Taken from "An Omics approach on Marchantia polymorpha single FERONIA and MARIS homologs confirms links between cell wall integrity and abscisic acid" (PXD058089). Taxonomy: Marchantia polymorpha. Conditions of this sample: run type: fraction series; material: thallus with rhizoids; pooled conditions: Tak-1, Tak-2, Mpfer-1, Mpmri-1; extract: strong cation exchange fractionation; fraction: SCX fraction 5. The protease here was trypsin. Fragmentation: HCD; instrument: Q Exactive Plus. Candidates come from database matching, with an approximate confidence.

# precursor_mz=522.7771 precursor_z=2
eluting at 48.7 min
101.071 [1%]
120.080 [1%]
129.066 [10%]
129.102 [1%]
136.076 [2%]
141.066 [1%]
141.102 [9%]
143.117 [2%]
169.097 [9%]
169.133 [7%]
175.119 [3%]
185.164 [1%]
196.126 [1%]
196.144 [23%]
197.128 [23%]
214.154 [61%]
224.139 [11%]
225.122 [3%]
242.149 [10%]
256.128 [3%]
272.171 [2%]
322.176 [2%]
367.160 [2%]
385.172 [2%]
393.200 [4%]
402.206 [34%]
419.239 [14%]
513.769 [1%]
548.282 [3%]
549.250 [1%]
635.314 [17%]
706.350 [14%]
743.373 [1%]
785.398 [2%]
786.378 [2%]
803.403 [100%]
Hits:
#1 QIPASEPFR | almost certain
Modifications: none
Calculated monoisotopic mass: 1043.5400 Da
Share of listed intensity explained: 80%
Bond coverage: 6 of 8
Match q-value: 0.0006
Source protein: phosphoenolpyruvate carboxylase (AXG93_2442s1010, A0A176VE82)
Order not fixed by the main ion series: Q1-I2, P7-F8
Fragment annotation: 803.40 -> y7+, 214.15 -> a2+, 402.21 -> y7++, 635.31 -> y5+, 419.24 -> y3+, 706.35 -> y6+, 224.14 -> b2-H2O+, 242.15 -> b2+, 141.10 -> int PA-CO, 169.10 -> int PA, 393.20 -> y7-H2O++, 175.12 -> y1+, 225.12 -> b2-NH3+, 548.28 -> y4+, 256.13 -> int PAS, 385.17 -> int PASE, 786.38 -> y7-NH3+, 785.40 -> y7-H2O+, 322.18 -> b3-NH3+, 120.08 -> imm. F, 101.07 -> a1+, 513.77 -> p-H2O++